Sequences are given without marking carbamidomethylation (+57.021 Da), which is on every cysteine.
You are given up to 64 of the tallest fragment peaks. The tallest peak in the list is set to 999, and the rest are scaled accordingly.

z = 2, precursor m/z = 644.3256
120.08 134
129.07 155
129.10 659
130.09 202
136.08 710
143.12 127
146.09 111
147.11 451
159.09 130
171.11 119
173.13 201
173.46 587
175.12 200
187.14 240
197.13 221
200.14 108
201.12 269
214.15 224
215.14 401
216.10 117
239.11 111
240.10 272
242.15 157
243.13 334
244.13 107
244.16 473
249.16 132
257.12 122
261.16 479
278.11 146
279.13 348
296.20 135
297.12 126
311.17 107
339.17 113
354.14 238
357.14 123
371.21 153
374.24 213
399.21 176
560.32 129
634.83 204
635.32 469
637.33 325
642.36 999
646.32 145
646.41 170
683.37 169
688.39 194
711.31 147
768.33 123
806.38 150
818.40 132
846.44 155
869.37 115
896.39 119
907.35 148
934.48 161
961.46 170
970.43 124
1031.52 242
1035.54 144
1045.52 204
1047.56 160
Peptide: QQGGATNAWINK - 0.99
Modified residues: none
Molecular formula: C55H86N18O18
Order not fixed by the main ion series: G3-A5, T6-A8
Annotation:
120.08 134 unknown
129.07 155 unknown
129.10 659 y1-18
130.09 202 y1-17
136.08 710 unknown
143.12 127 unknown
146.09 111 unknown
147.11 451 y1
159.09 130 Imm-W
171.11 119 unknown
173.13 201 unknown
173.46 587 unknown
175.12 200 unknown
187.14 240 unknown
197.13 221 unknown
200.14 108 unknown
201.12 269 unknown
214.15 224 unknown
215.14 401 unknown
216.10 117 unknown
239.11 111 b2-18
240.10 272 b2-17
242.15 157 unknown
243.13 334 unknown
244.13 107 y2-17
244.16 473 unknown
249.16 132 unknown
257.12 122 b2
261.16 479 y2
278.11 146 unknown
279.13 348 unknown
296.20 135 unknown
297.12 126 b3-17
311.17 107 unknown
339.17 113 unknown
354.14 238 b4-17
357.14 123 unknown
371.21 153 internal AWI
374.24 213 y3
399.21 176 unknown
560.32 129 y4
634.83 204 unknown
635.32 469 precursor-18^2+
637.33 325 unknown
642.36 999 unknown
646.32 145 unknown
646.41 170 unknown
683.37 169 unknown
688.39 194 unknown
711.31 147 b8-17
768.33 123 unknown
806.38 150 unknown
818.40 132 unknown
846.44 155 y7
869.37 115 unknown
896.39 119 b9-18
907.35 148 unknown
934.48 161 unknown
961.46 170 unknown
970.43 124 unknown
1031.52 242 y10
1035.54 144 unknown
1045.52 204 unknown
1047.56 160 unknown

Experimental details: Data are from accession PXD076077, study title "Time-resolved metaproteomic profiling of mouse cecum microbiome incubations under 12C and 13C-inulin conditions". Enzyme: trypsin. Fragmentation was carried out by HCD, with Orbitrap Fusion as the instrument.